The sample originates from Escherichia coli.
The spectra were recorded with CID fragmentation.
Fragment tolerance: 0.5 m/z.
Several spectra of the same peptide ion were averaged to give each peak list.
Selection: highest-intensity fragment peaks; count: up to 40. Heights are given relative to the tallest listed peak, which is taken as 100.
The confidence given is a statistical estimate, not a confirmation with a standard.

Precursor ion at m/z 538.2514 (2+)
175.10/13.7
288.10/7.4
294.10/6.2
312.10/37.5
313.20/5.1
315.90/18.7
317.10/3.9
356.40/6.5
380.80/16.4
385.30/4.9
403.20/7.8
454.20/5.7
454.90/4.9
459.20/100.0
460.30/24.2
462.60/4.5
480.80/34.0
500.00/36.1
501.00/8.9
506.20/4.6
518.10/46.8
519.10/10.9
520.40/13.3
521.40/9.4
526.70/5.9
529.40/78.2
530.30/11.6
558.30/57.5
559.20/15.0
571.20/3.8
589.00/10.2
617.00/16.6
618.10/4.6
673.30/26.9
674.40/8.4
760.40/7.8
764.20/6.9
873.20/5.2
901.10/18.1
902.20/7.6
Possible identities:
1) Q[Gln->pyro-Glu]GFSDVFHR, probability 0.99
Modified residues: cyclisation to pyroglutamate on Q1
Molecular formula: C49H66N14O14
Monoisotopic mass: 1074.4883 Da
Intensity explained: 67%
Protein match: Uncharacterized protein YbjD (ybjD, P75828)
Residues: 480-488
Protein's organism: Escherichia coli
Fragment assignments: y1 = 175.10; y2 = 312.10; y3 = 459.20; y4 = 558.30; y5 = 673.30; y6 = 760.40; y6++ = 380.80; y7++ = 454.20; b4 = 403.20; b5 = 518.10; b7 = 764.20; y2-H2O = 294.10; a3 = 288.10; precursor-H2O++ = 529.40; y3 M+1 = 460.30; b5 M+1 = 519.10; y4 M+1 = 559.20; y5 M+1 = 674.40